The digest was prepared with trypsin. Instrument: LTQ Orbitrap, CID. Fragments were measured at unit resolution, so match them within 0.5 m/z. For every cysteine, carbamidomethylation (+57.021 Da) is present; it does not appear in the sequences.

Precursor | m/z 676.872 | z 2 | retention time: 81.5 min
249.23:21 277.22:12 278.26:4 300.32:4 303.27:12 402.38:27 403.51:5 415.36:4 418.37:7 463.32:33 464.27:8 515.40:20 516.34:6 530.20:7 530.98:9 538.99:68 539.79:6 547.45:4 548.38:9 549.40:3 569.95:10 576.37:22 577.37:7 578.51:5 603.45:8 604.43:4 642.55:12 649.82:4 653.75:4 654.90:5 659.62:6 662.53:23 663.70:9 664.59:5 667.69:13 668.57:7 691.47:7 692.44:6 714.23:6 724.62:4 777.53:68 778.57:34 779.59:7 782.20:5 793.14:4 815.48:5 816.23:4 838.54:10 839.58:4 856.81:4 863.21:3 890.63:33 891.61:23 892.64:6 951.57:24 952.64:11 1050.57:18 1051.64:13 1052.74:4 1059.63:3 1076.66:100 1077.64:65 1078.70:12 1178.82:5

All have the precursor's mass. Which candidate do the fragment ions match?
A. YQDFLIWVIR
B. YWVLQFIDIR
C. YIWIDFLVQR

C.

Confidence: confident
Assignments:
| m/z | ion |
|---|---|
| 303.27 | y2 +QR |
| 402.38 | y3 +V |
| 515.40 | y4 +L |
| 662.53 | y5 +F |
| 777.53 | y6 +D |
| 890.63 | y7 +I |
| 1076.66 | y8 +W |
| 538.99 | y8^2 |
| 277.22 | b2 +YI |
| 463.32 | b3 +W |
| 576.37 | b4 +I |
| 691.47 | b5 +D |
| 838.54 | b6 +F |
| 951.57 | b7 +L |
| 1050.57 | b8 +V |
| 1178.82 | b9 +Q |
| 1059.63 | y8-NH3 |
| 249.23 | a2 |
| 548.38 | a4 |
| 403.51 | y3 M+1 |
| 464.27 | b3 M+1 |
| 516.34 | y4 M+1 |
| 577.37 | b4 M+1 |
| 663.70 | y5 M+1 |
| 778.57 | y6 M+1 |
| 839.58 | b6 M+1 |
| 891.61 | y7 M+1 |
| 952.64 | b7 M+1 |
| 1051.64 | b8 M+1 |
| 1077.64 | y8 M+1 |